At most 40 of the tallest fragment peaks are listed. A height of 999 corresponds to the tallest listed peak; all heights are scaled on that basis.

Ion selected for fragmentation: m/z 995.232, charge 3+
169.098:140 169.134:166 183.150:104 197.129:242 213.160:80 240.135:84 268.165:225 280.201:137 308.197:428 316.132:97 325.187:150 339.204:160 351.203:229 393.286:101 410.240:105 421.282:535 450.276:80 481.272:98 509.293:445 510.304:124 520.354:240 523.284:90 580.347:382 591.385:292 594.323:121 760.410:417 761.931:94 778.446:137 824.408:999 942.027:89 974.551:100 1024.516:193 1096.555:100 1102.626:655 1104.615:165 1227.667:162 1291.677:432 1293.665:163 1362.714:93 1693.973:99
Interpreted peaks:
mz,ion
824.408,y7
1024.516,y9 +TV
1291.677,y12 +PVA
1362.714,y13 +A
169.098,b2 +AP
240.135,b3 +A
339.204,b4 +V
410.240,b5 +A
580.347,b7 +VA
778.446,b9 +PT
974.551,b11 +PV
1102.626,b12 +Q
760.410,y7-64
268.165,internal-PAV
308.197,internal-PPI
316.132,internal-PAM[Oxidation]
325.187,internal-PVQ
421.282,internal-PPII
591.385,internal-PPIIVA
ID: APAVAVAPTPVQPPIIVAPVATVPAM[Oxidation]PQEK[Label:13C(6)15N(2)] (90%)
Elemental formula: C131[13C]6H227N31[15N]2O38S | Calculated monoisotopic mass: 2982.6708 Da | Bond coverage: 12 of 29 | Protein's organism: Homo sapiens | Observed mass: 2982.674 Da

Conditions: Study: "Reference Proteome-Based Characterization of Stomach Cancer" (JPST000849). Organism: Homo sapiens. Recorded for this sample: strain: SNU-1; material: cells; health: stomach cancer; fraction: fraction 7. Enzyme: trypsin. The measurements used Q Exactive as the mass spectrometer and HCD for fragmentation.